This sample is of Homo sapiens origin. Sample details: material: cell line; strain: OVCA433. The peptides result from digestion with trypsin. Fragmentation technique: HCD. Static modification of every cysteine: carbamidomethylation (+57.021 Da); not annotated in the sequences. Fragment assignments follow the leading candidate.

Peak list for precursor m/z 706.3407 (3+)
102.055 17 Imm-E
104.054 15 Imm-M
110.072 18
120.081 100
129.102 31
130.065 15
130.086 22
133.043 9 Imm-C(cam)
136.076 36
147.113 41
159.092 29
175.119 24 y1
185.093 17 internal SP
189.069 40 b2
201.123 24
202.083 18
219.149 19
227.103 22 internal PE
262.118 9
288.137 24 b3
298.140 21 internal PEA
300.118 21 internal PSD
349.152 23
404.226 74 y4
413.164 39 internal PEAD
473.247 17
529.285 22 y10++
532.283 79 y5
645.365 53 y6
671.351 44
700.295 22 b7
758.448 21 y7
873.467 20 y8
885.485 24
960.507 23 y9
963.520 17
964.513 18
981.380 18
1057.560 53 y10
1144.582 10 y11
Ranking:
#1 MGVPEADLCSPSDLLQGTAR, 99%
Modifications: only the fixed ones | Molecular formula: C87H145N25O32S2 | Calculated monoisotopic mass: 2115.9929 Da | Precursor error: +3.5 ppm | Protein's organism: Homo sapiens | Order not fixed by the main ion series: M1-G2, P4-D7, L8-C9, G17-A19